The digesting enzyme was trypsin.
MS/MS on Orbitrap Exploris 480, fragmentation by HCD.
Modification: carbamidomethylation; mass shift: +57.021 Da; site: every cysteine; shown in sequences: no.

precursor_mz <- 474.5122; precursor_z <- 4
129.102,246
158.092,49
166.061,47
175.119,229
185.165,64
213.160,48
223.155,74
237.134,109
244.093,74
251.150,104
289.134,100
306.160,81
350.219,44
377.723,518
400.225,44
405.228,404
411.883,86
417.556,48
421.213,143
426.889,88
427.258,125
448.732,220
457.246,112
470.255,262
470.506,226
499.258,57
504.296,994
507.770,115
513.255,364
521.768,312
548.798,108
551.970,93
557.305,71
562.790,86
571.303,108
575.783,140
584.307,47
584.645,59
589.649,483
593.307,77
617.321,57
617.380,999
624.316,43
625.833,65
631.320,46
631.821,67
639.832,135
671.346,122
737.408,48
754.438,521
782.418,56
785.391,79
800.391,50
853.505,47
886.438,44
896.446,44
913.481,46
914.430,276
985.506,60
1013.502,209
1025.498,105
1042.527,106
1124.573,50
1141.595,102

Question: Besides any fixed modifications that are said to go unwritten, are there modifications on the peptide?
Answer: None to report.

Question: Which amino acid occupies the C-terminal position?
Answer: R, arginine.

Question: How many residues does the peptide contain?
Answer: The peptide is 16 residues long.

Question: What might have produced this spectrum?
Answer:
1. KNERSALNEVHLVVMR [very high]

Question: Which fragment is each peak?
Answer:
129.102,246 [?]
158.092,49 [y1-NH3]
166.061,47 [?]
175.119,229 [y1]
185.165,64 [int(LV-CO)]
213.160,48 [int(LV)]
223.155,74 [int(HL-CO)]
237.134,109 [int(VH)]
244.093,74 [int(NE)]
251.150,104 [int(HL)]
289.134,100 [y2-NH3]
306.160,81 [y2]
350.219,44 [int(VHL)]
377.723,518 [y6^2]
400.225,44 [b7^2]
405.228,404 [y3]
411.883,86 [?]
417.556,48 [?]
421.213,143 [?]
426.889,88 [b11^3]
427.258,125 [y7^2]
448.732,220 [b8-NH3^2]
457.246,112 [b8^2]
470.255,262 [prec-NH3^4]
470.506,226 [prec-NH3^4 iso1]
499.258,57 [?]
504.296,994 [y4]
507.770,115 [?]
513.255,364 [b9-NH3^2]
521.768,312 [b9^2]
548.798,108 [y9^2]
551.970,93 [?]
557.305,71 [?]
562.790,86 [b10-NH3^2]
571.303,108 [b10^2]
575.783,140 [?]
584.307,47 [?]
584.645,59 [?]
589.649,483 [y15^3]
593.307,77 [?]
617.321,57 [?]
617.380,999 [y5]
624.316,43 [?]
625.833,65 [?]
631.320,46 [b11-NH3^2]
631.821,67 [b11-NH3^2 iso1]
639.832,135 [b11^2]
671.346,122 [?]
737.408,48 [y6-NH3]
754.438,521 [y6]
782.418,56 [b7-NH3]
785.391,79 [?]
800.391,50 [?]
853.505,47 [y7]
886.438,44 [?]
896.446,44 [?]
913.481,46 [b8]
914.430,276 [?]
985.506,60 [?]
1013.502,209 [?]
1025.498,105 [b9-NH3]
1042.527,106 [b9]
1124.573,50 [b10-NH3]
1141.595,102 [b10]

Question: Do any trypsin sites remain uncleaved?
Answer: The peptide has 2, after K1 and R4.